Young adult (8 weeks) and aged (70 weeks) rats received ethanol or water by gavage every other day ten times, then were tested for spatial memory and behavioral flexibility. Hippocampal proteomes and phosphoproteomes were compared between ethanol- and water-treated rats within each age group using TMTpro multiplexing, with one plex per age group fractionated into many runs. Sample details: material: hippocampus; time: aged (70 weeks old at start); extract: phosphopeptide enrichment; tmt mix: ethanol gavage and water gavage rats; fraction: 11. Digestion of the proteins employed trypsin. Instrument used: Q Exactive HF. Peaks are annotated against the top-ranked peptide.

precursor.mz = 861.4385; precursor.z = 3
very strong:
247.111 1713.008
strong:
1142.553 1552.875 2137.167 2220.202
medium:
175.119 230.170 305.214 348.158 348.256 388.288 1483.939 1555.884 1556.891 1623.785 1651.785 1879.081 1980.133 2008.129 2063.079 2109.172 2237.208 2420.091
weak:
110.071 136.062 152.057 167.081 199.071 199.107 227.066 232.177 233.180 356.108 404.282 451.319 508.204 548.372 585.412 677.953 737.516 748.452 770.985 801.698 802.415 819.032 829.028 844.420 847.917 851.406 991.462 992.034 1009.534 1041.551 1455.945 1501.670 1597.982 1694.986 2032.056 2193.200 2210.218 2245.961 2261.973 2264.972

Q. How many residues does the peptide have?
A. 15 amino acid residues.

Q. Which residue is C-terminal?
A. Methionine [M].

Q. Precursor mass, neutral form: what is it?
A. Neutral mass: 2581.294 Da; formula: (m/z − 1.00728) × 3.

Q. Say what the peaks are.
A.
| m/z | ion |
|---|---|
| 247.111 | y2 |
| 348.158 | y3 |
| 737.516 | b1 |
| 585.412 | b2++ |
| 677.953 | b4++ |
| 1483.939 | b5 |
| 770.985 | b6++ |
| 1597.982 | b7 |
| 1713.008 | b8 |
| 1694.986 | b8-H2O |
| 1879.081 | b10-H3PO4 |
| 2008.129 | b11-H3PO4 |
| 2137.167 | b12-H3PO4 |
| 1455.945 | a5 |
| 199.107 | internal-TP |
| 305.214 | intact tag |

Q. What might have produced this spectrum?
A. (tmtpro)-K(tmtpro)K(tmtpro)GQEGGDPS(ph)EETPM
ID confidence: confident

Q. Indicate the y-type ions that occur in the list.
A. y2 and y3.

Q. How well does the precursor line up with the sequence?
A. Computed m/z 861.4378, giving +0.8 ppm error.